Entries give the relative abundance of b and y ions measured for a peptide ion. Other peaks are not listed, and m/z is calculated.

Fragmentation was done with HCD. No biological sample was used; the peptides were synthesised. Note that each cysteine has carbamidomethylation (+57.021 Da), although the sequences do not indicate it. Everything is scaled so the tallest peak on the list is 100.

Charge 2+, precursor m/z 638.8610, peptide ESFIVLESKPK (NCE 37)
147.113 8 y1
217.082 59 b2
244.166 85 y2
351.213 2 y6++
364.150 57 b3
372.261 21 y3
400.747 2 y7++
459.293 43 y4
477.234 14 b4
530.824 2 y9++
576.303 5 b5
588.335 44 y5
689.387 2 b6
701.419 98 y6
800.488 100 y7
913.572 27 y8
1060.640 7 y9
1147.672 1 y10

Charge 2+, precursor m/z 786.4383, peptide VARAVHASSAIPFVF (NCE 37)
166.086 19 y1
265.155 41 y2
327.214 8 b3
353.211 44 b7++
396.727 64 b8++
412.223 7 y3
440.243 86 b9++
475.762 100 b10++
497.319 15 b5
509.276 24 y4
532.304 36 b11++
580.830 15 b12++
634.378 24 b6
705.415 10 b7
792.448 7 b8
879.480 17 b9
950.517 97 b10
1063.601 97 b11
1307.722 5 b13

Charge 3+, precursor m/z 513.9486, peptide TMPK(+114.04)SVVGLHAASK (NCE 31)
147.113 6 y1
233.095 9 b2
234.145 4 y2
257.143 5 y5++
305.182 4 y3
342.195 2 y7++
376.219 8 y4
391.730 2 y8++
484.780 1 y10++
513.278 9 y5
605.849 5 y11++
626.362 5 y6
654.375 100 y12++
683.383 13 y7
719.895 1 y13++
758.387 1 b6
782.452 6 y8
881.520 4 y9
968.552 7 y10

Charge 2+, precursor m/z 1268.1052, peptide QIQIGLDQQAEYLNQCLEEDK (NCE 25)
147.113 6 y1
242.150 12 b2
262.140 23 y2
370.208 77 b3
391.182 33 y3
483.293 31 b4
520.225 44 y4
540.314 10 b5
633.309 23 y5
653.398 12 b6
768.425 29 b7
793.340 56 y6
896.484 12 b8
921.398 33 y7
1024.542 23 b9
1026.963 27 y17++
1035.441 100 y8
1083.505 40 y18++
1095.579 19 b10
1147.534 98 y19++
1148.525 79 y9
1224.622 25 b11
1311.589 88 y10
1387.685 23 b12
1440.631 54 y11
1500.769 10 b13
1511.668 75 y12
1639.727 37 y13
1767.785 31 y14
1882.812 42 y15

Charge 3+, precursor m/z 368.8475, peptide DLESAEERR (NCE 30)
166.114 12 y2++
175.119 49 y1
229.118 9 b2
230.635 19 y3++
295.156 4 y4++
330.675 10 y5++
331.220 7 y2
374.191 65 y6++
438.712 100 y7++
460.263 3 y3
495.254 5 y8++
589.305 1 y4
660.342 1 y5

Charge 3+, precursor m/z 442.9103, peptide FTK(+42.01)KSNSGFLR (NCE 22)
175.119 3 y1
249.123 13 b2
288.203 4 y2
290.166 2 y5++
374.703 3 b6++
418.219 3 b7++
419.229 2 b3
435.271 8 y3
446.730 1 b8++
454.751 11 y8++
492.293 18 y4
539.804 100 y9++
579.325 12 y5
590.328 88 y10++
634.356 2 b5
693.368 2 y6
780.400 7 y7
908.495 3 y8

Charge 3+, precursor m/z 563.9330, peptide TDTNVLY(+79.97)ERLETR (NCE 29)
175.119 7 y1
217.082 30 b2
276.167 14 y2
318.130 4 b3
402.222 2 y6++
432.173 2 b4
523.737 25 y7++
580.279 100 y8++
629.813 49 y9++
686.835 42 y10++
737.359 91 y11++
794.872 24 y12++
1159.551 3 y8

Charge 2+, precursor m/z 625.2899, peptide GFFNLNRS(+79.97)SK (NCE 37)
147.113 46 y1
205.097 100 b2
234.145 24 y2
352.166 31 b3
579.293 7 b5
671.287 15 y5
849.437 7 b7
898.414 15 y7
1045.483 7 y8

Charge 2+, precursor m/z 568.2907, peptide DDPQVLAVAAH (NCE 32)
156.077 76 y1
227.114 30 y2
231.061 8 b2
298.151 31 y3
328.114 4 b3
397.219 18 y4
404.737 2 y8++
453.264 100 y9++
456.173 21 b4
468.257 36 y5
555.241 14 b5
581.341 60 y6
668.325 3 b6
680.409 51 y7
739.362 2 b7
808.468 12 y8
905.520 8 y9

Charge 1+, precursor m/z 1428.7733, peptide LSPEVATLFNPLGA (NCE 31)
298.176 21 b3
357.213 100 y4
427.219 17 b4
471.256 39 y5
526.287 35 b5
597.324 25 b6
698.372 60 b7
811.456 38 b8
958.524 31 b9
1072.567 26 b10